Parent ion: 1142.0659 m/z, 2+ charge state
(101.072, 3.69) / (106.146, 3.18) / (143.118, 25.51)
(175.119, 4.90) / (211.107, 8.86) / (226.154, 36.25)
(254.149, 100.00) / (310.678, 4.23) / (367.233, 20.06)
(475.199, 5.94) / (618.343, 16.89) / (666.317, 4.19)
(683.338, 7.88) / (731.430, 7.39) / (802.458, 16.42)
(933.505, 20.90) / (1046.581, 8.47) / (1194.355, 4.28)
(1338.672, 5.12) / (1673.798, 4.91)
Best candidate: (+26)-VQLSNDFDEYIMAIEQTIK
Posterior probability: 85%
Calculated mass: 2282.1141 Da
Share of listed intensity explained: 78%
Bond coverage: 8 of 18
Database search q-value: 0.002
From protein: Complement C3 (C3, P01024)
Position in protein: 1552-1570
Taxon: Homo sapiens
Measured neutral mass: 2282.117 Da
Marked peaks:
imm(Q) 101.072
a2 226.154
b2 254.149
b3 367.233
y5 618.343
b6-17 666.317
b6 683.338
y6 731.430
y7 802.458
y8 933.505
y9 1046.581

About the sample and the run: Species: Homo sapiens. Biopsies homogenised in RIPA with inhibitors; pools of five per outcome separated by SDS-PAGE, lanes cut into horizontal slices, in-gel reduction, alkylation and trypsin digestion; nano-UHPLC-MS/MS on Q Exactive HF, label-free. Conditions of this sample: run type: fraction series; material: kidney cortex biopsy, pooled; fraction: gel slice 06. The protease here was trypsin. These spectra were measured on Q Exactive HF.